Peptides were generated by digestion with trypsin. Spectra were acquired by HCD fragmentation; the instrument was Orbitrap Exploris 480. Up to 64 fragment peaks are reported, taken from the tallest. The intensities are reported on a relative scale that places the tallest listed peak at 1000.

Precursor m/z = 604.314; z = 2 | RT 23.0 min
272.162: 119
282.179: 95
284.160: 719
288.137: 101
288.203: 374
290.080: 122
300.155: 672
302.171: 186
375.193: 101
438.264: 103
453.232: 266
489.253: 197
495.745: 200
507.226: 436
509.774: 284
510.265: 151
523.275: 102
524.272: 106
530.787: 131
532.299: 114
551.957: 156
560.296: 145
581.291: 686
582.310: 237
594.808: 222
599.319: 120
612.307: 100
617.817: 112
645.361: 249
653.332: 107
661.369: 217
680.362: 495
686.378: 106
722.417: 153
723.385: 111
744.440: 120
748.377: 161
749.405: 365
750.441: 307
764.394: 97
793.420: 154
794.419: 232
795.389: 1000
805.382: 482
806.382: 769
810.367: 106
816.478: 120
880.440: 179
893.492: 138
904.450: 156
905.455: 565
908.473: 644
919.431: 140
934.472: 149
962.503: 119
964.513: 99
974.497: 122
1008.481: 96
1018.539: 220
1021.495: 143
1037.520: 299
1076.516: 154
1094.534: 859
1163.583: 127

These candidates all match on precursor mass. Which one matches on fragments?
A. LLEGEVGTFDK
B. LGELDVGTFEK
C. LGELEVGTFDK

B
The b and y ion matches total 3 for A, 8 for B and 6 for C.

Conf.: high, 99%
Identified fragments:
y4 524.272
y5 581.291
y6 680.362
y7 795.389
y8 908.473
y9 1037.520
y10 1094.534
b3 300.155
y10-H2O 1076.516
a3 272.162